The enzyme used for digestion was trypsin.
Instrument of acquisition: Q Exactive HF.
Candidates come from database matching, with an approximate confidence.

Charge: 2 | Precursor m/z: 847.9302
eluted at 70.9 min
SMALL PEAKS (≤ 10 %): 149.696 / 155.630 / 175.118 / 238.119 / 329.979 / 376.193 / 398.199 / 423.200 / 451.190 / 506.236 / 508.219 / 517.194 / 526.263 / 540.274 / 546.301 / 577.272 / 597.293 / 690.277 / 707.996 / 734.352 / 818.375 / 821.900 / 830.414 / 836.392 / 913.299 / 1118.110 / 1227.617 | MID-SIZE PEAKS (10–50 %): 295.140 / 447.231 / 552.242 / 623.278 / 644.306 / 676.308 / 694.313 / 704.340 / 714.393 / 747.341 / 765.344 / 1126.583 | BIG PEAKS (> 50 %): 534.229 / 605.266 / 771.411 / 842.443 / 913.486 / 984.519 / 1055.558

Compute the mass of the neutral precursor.
Neutral mass = 2 × (m/z − 1.00728) = 1693.846 Da.

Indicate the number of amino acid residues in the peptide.
The peptide has 20 residues.

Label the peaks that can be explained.
175.118 [y1], 376.193 [y4], 447.231 [y5], 546.301 [y6], 714.393 [y8], 771.411 [y9], 842.443 [y10], 913.486 [y11], 984.519 [y12], 1055.558 [y13], 1126.583 [y14], 451.190 [b5-NH3], 552.242 [b6-NH3], 623.278 [b7-NH3], 694.313 [b8-NH3], 765.344 [b9-NH3], 836.392 [b10-NH3]

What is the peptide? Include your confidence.
1. QQGPGTAAAAAGPAVAGSGR (firm)

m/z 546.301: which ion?
m/z 546.301 is labelled y6, which refers to the last 6 residues (VAGSGR), charge 1+.

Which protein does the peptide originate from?
Coenzyme Q-binding protein COQ10 START domain-containing protein (CHLRE_09g400627v5, A0A2K3DEZ2), residues 339 to 358.

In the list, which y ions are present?
y1, y4, y5, y6, y8, y9, y10, y11, y12, y13 and y14.

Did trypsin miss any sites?
No missed cleavages.